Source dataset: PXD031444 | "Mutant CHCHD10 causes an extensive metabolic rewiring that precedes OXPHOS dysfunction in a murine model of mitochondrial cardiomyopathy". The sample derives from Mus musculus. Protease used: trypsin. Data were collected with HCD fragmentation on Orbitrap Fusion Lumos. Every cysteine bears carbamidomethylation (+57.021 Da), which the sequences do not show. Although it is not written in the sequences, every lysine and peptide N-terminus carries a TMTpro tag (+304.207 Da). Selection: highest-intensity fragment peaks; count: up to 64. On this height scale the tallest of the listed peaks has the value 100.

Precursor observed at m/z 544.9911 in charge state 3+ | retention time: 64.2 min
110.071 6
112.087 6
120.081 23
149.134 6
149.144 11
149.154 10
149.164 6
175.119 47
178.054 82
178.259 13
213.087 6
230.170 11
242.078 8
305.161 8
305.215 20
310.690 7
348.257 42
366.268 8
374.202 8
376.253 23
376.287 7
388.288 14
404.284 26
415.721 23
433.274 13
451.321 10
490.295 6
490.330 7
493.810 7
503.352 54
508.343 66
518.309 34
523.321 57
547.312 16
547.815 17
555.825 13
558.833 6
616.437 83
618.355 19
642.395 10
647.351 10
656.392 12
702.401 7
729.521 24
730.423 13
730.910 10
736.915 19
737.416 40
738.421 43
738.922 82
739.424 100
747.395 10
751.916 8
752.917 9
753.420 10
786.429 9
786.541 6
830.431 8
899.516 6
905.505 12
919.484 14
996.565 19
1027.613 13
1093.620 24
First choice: AFPPLREPVFR - almost certain
Molecular formula: C72[13C]7H122N18[15N]2O17 | Monoisotopic mass: 1631.9472 Da | Mass error: +2.6 ppm | Species: Mus musculus | Observed mass: 1631.951 Da | Order taken from the database: P3-R6, P8-V9
Fragment ions:
523.321 b2
175.119 y1
348.257 a1
518.309 y4
1093.620 y9-NH3
120.081 F immonium
376.253 b1
305.215 whole tag
996.565 y8-NH3
547.815 y9-NH3++ M+1
547.312 y9-NH3++
555.825 y9++
656.392 b9++
647.351 y5
786.429 y6-NH3
305.161 y2-NH3
493.810 b6++
899.516 y7-NH3
112.087 R-NH3 immonium